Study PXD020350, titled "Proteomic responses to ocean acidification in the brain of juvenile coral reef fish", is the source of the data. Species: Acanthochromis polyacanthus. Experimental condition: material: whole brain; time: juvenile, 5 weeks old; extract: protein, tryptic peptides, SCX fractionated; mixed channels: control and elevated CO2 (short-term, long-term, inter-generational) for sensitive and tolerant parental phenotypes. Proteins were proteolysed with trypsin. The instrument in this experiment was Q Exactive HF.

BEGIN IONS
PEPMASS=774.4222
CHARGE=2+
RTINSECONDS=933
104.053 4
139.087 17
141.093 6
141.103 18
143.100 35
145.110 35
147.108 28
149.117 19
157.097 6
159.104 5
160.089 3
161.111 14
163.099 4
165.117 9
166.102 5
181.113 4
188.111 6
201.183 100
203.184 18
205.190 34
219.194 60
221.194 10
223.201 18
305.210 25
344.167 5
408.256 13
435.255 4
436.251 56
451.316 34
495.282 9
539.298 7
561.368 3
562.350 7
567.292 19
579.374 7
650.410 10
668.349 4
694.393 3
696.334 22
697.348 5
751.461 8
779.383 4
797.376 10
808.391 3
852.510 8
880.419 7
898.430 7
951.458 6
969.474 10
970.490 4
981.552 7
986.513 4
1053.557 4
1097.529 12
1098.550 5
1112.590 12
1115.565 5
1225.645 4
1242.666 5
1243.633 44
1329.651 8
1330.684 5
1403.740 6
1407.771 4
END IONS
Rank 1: [iTRAQ8plex]-MMETTAQK[iTRAQ8plex] 0.99
Modified residues: an iTRAQ 8-plex tag on the N-terminus and an iTRAQ 8-plex tag on K8
Formula: C51[13C]14H114N16[15N]2O20S2
Calculated mass: 1546.8309 Da
Bonds covered: 7 of 7
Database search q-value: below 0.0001
Organism: Acanthochromis polyacanthus
Fragment ions: 104.053 = imm(M), 305.210 = cleaved tag, 408.256 = a1, 436.251 = b1, 451.316 = y1, 539.298 = a2, 561.368 = y2-H2O, 562.350 = y2-NH3, 567.292 = b2, 579.374 = y2, 650.410 = y3, 668.349 = a3, 696.334 = b3, 751.461 = y4, 779.383 = b4-H2O, 797.376 = b4, 852.510 = y5, 880.419 = b5-H2O, 898.430 = b5, 951.458 = b6-H2O, 969.474 = b6, 981.552 = y6, 1097.529 = b7, 1112.590 = y7